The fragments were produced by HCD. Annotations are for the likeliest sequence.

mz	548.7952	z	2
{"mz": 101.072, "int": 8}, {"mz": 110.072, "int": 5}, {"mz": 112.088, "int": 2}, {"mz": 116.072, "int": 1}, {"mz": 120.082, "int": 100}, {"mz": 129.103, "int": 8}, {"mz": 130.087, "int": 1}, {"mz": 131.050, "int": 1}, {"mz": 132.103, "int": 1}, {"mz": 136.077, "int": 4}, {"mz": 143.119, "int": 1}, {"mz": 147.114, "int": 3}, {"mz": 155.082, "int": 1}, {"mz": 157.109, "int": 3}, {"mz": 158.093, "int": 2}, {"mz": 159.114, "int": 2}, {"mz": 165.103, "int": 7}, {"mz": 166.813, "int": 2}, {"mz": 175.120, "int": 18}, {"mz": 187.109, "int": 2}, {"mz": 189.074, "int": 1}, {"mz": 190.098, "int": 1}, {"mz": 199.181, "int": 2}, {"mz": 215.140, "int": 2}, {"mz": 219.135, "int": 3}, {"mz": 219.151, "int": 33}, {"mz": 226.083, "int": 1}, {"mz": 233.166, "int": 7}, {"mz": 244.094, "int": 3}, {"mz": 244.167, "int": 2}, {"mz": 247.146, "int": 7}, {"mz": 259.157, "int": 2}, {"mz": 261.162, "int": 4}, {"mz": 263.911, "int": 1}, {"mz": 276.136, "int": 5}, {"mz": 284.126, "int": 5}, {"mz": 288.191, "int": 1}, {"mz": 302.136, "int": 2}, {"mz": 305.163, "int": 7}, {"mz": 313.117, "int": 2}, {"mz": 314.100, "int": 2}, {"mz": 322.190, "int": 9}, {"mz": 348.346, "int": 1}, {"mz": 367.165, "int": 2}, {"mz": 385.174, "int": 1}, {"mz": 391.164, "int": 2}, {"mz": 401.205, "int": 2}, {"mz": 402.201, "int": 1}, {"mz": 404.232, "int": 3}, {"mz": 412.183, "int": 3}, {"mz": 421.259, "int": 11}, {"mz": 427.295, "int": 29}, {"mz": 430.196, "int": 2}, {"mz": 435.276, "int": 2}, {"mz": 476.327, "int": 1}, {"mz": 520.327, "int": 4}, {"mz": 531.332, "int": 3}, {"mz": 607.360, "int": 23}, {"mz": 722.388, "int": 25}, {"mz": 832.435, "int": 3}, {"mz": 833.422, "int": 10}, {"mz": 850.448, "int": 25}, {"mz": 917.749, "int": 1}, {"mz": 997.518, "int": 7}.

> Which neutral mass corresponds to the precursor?
Evaluating 2 × (m/z − 1.00728) gives 1095.576 Da.

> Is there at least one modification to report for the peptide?
No modification to report.

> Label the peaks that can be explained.
175.120 (y1), 322.190 (y2), 421.259 (y3), 520.327 (y4), 607.360 (y5), 722.388 (y6), 850.448 (y7), 997.518 (y8), 247.146 (b2), 157.109 (y1-H2O), 158.093 (y1-NH3), 305.163 (y2-NH3), 404.232 (y3-NH3), 832.435 (y7-H2O), 833.422 (y7-NH3), 219.151 (a2), 159.114 (int(SV-CO)), 187.109 (int(SV)), 244.094 (int(QD)), 276.136 (int(FQ)), 284.126 (int(DSV-H2O)), 302.136 (int(DSV)), 391.164 (int(FQD)), 401.205 (int(DSVV)), 430.196 (int(QDSV)), 101.072 (Q immonium), 112.088 (R-NH3 immonium), 120.082 (F immonium)

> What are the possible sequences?
VFQDSVVFR
How sure: firm, 99%

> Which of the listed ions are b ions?
b2.

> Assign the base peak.
Ion: F immonium. m/z: 120.082. Corresponds to the immonium ion of phenylalanine.

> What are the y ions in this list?
y1, y2, y3, y4, y5, y6, y7 and y8.

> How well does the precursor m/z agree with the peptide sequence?
Theoretical m/z = 548.7929, thus error = +4.1 ppm.